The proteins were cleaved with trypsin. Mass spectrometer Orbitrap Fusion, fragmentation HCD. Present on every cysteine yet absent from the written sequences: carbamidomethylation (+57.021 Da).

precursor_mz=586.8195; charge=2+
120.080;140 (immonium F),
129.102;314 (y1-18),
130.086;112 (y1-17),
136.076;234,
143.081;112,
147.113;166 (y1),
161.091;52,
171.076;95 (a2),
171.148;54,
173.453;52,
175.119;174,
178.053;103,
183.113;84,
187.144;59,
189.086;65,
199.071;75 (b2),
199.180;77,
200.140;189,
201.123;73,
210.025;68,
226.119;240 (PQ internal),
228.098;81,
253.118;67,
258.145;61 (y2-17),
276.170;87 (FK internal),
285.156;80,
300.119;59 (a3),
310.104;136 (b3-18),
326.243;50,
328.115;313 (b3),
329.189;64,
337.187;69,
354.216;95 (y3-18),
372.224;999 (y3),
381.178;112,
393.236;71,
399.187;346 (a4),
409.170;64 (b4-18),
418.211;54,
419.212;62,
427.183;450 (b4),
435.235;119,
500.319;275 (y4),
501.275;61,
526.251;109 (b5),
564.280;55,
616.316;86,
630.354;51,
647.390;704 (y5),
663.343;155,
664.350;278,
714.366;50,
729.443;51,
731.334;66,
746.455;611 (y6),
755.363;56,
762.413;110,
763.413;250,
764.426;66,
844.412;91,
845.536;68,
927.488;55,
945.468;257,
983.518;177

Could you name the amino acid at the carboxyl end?
Lysine (K)

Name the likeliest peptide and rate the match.
(pyro)-QSEVVFKPQK
Conf.: 0.99
Alternative assignments: none found
Likely also present: NITLDDASAPR (2+), giving 175.12 y1, 501.28 y5, 731.33 y7, 844.41 y8, 945.47 y9